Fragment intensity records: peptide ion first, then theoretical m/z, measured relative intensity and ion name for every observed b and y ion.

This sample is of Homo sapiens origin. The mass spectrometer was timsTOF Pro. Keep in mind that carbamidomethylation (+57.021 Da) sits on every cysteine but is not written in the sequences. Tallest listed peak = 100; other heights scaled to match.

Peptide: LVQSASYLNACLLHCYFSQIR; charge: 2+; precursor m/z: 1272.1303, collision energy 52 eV
416.262|100 = y3,
428.250|25 = b4,
503.294|36 = y4,
586.320|68 = b6,
650.362|52 = y5,
749.383|49 = b7,
813.425|23 = y6,
1047.547|27 = b10,
1110.515|25 = y8,
1223.599|47 = y9,
1336.683|46 = y10,
1496.714|49 = y11

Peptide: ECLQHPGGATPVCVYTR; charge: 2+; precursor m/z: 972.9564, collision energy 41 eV
290.081|41 = b2,
403.165|29 = b3,
531.223|29 = b4,
668.282|77 = b5,
698.329|59 = y5,
894.450|91 = y7,
950.415|75 = b9,
995.498|64 = y8,
1051.463|26 = b10,
1277.631|100 = y12

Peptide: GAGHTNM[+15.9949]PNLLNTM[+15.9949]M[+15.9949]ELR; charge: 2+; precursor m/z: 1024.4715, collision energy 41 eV
424.194|17 = b5,
538.237|100 = b6,
564.281|67 = y4,
685.272|93 = b7,
812.364|17 = y6,
926.407|85 = y7,
1122.536|93 = b11

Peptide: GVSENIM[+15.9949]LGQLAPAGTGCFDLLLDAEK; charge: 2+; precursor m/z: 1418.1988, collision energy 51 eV
462.219|98 = y4,
575.304|100 = y5,
600.299|55 = b6,
688.388|45 = y6,
747.334|17 = b7,
801.472|18 = y7,
860.418|17 = b8,
916.499|93 = y8,
1063.567|60 = y9,
1158.582|48 = b11,
1229.620|65 = b12,
1280.619|90 = y11,
1438.688|35 = y13,
1555.778|17 = b16

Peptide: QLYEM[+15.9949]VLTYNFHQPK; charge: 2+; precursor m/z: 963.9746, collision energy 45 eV
242.150|69 = b2,
244.166|100 = y2,
372.224|20 = y3,
405.213|46 = b3,
509.283|43 = y4,
534.256|73 = b4,
656.352|19 = y5,
681.291|31 = b5,
770.394|59 = y6,
780.360|38 = b6,
933.458|71 = y7,
994.491|36 = b8,
1034.505|48 = y8,
1147.589|62 = y9,
1246.658|11 = y10,
1522.736|12 = y12

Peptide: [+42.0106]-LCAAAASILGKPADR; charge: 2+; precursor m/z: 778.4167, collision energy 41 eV
316.133|45 = b2,
387.170|98 = b3,
458.207|100 = b4,
458.236|65 = y4,
529.244|56 = b5,
586.331|26 = y5,
600.281|34 = b6,
643.352|77 = y6,
687.313|31 = b7,
756.436|43 = y7,
869.520|42 = y8,
913.481|12 = b9,
956.552|36 = y9,
1027.589|37 = y10,
1098.598|6 = b11,
1098.627|21 = y11,
1169.664|7 = y12,
1240.701|14 = y13,
1400.731|12 = y14

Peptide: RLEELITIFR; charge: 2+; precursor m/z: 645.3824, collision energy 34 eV
322.187|57 = y2,
399.235|89 = b3,
435.271|38 = y3,
528.278|52 = b4,
536.319|61 = y4,
641.362|70 = b5,
649.403|25 = y5,
754.446|46 = b6,
762.487|82 = y6,
855.493|53 = b7,
891.530|24 = y7,
968.578|100 = b8,
1020.572|53 = y8,
1115.646|68 = b9,
1133.656|47 = y9

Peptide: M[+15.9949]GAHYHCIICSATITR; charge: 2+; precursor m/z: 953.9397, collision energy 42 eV
276.101|65 = b3,
413.160|73 = b4,
490.298|33 = y4,
561.336|100 = y5,
576.224|30 = b5,
648.367|31 = y6,
713.282|47 = b6,
921.482|86 = y8,
986.397|49 = b8,
1034.566|25 = y9,
1331.656|25 = y11,
1494.719|58 = y12